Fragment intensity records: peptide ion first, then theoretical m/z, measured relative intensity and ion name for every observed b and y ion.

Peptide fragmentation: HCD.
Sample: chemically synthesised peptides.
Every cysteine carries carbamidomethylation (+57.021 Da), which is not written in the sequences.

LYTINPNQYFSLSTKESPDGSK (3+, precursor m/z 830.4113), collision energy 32
147.113:13.0 "y1"
234.145:7.0 "y2"
277.155:44.0 "b2"
291.166:22.0 "y3"
378.202:42.0 "b3"
503.246:43.0 "y5"
518.251:6.0 "y10^2"
590.278:27.0 "y6"
691.844:8.0 "y13^2"
719.321:25.0 "y7"
773.375:14.0 "y14^2"
837.404:16.0 "y15^2"
847.416:18.0 "y8"
894.426:17.0 "y16^2"
942.952:100.0 "y17^2"
948.463:20.0 "y9"
999.974:31.0 "y18^2"
1035.495:47.0 "y10"
1107.547:5.0 "b9"
1148.579:16.0 "y11"
1235.611:44.0 "y12"
1382.680:40.0 "y13"
1545.743:25.0 "y14"
1673.802:6.0 "y15"

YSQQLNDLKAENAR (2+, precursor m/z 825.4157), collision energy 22
175.119:15.0 "y1"
246.156:9.0 "y2"
251.103:6.0 "b2"
360.199:39.0 "y3"
379.161:10.0 "b3"
489.242:28.0 "y4"
507.220:40.0 "b4"
560.279:79.0 "y5"
572.309:9.0 "y10^2"
620.304:36.0 "b5"
636.339:36.0 "y11^2"
688.374:52.0 "y6"
700.368:86.0 "y12^2"
734.347:14.0 "b6"
743.884:63.0 "y13^2"
801.458:77.0 "y7"
849.374:50.0 "b7"
916.485:31.0 "y8"
962.458:29.0 "b8"
1030.528:100.0 "y9"
1090.553:17.0 "b9"
1143.612:66.0 "y10"
1161.590:14.0 "b10"
1271.670:23.0 "y11"
1290.632:23.0 "b11"
1475.713:7.0 "b13"

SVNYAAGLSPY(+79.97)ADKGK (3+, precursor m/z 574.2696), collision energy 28
147.113:8.0 "y1"
187.108:64.0 "b2"
204.134:10.0 "y2"
301.151:27.0 "b3"
332.229:15.0 "y3"
429.691:86.0 "y7^2"
447.256:2.0 "y4"
464.214:11.0 "b4"
473.208:40.0 "y8^2"
518.293:8.0 "y5"
529.750:2.0 "y9^2"
558.260:18.0 "y10^2"
593.779:36.0 "y11^2"
629.297:47.0 "y12^2"
663.310:2.0 "b7"
710.829:23.0 "y13^2"
759.337:14.0 "b14^2"
761.323:9.0 "y6"
767.851:61.0 "y14^2"
776.394:100.0 "b8"
858.376:100.0 "y7"
945.408:85.0 "y8"
1058.492:12.0 "y9"
1115.513:43.0 "y10"
1186.550:29.0 "y11"
1257.588:15.0 "y12"

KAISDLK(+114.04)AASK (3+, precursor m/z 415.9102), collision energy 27
147.113:13.0 "y1"
200.139:2.0 "b2"
234.145:36.0 "y2"
305.182:25.0 "y3"
309.682:8.0 "y5^2"
313.223:10.0 "b3"
366.224:14.0 "y6^2"
376.219:100.0 "y4"
400.255:4.0 "b4"
435.756:5.0 "b7^2"
467.254:4.0 "y8^2"
515.282:49.0 "b5"
618.357:31.0 "y5"
628.366:29.0 "b6"
731.441:3.0 "y6"
846.468:3.0 "y7"
870.504:3.0 "b7"
933.500:8.0 "y8"